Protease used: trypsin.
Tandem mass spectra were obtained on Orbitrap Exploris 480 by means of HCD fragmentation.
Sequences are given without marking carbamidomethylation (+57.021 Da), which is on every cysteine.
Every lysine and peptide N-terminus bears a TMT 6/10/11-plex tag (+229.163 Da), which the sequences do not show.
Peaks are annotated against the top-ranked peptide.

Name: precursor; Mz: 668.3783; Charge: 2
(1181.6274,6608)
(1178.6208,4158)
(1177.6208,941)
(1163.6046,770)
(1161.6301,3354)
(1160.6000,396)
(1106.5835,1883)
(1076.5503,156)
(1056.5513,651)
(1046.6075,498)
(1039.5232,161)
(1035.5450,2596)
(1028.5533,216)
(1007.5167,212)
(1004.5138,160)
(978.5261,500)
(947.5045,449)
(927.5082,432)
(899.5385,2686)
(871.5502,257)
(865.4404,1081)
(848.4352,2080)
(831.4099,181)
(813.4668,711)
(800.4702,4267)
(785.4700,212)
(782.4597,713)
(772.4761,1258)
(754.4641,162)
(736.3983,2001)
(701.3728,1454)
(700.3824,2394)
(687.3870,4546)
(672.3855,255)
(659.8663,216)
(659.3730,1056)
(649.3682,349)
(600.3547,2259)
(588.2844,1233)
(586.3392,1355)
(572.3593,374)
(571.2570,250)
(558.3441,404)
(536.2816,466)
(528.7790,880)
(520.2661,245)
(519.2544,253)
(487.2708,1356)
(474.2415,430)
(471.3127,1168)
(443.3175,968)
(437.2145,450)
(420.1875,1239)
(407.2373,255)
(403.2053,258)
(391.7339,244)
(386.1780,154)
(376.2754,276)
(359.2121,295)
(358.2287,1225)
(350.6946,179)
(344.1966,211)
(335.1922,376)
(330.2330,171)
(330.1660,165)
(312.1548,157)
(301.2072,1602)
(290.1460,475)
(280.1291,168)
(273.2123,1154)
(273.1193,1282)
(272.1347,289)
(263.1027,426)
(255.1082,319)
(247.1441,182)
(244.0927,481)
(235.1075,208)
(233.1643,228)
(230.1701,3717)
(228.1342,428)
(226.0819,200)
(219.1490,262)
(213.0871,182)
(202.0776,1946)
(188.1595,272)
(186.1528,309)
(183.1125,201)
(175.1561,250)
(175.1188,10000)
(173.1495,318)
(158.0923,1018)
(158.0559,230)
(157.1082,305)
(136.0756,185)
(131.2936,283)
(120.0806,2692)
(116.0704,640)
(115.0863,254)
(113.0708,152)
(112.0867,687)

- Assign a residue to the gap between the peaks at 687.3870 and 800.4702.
  The spacing comes out at 113.0832. That corresponds to leucine or isoleucine (L/I), residue mass 113.0841.

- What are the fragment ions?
  y1 +R	175.1188
y2 +D	290.1460
y3 +F	437.2145
y4 +V	536.2816
y5 +I	649.3682
y6 +S	736.3983
y7 +E	865.4404
y8 +I	978.5261
y9 +G	1035.5450
b1 +A	301.2072
b2 +G	358.2287
b3 +I	471.3127
b4 +E	600.3547
b5 +S	687.3870
b6 +I	800.4702
b7 +V	899.5385
b8 +F	1046.6075
b9 +D	1161.6301
y1-H2O	157.1082
y1-NH3	158.0923
y2-H2O	272.1347
y2-NH3	273.1193
y3-NH3	420.1875
y4-NH3	519.2544
b6-H2O	782.4597
a1	273.2123
a2	330.2330
a3	443.3175
a4	572.3593
a6	772.4761
a7	871.5502
parent-H2O++	659.3730
parent-NH3++	659.8663
internal-VF-CO	219.1490
internal-FD-CO	235.1075
internal-VF	247.1441
internal-FD	263.1027
internal-IES-H2O	312.1548
internal-IES	330.1660
R-NH3 immonium	112.0867
F immonium	120.0806
tag ion	230.1701

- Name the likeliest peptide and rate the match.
  AGIESIVFDR
Chance of being right: 99%
Next best: none close

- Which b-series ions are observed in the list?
  b1, b2, b3, b4, b5, b6, b7, b8 and b9.

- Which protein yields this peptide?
  Large ribosomal subunit protein uL18 (rplR, A0AAD1DW15, Chryseobacterium indologenes), residues 85 to 94.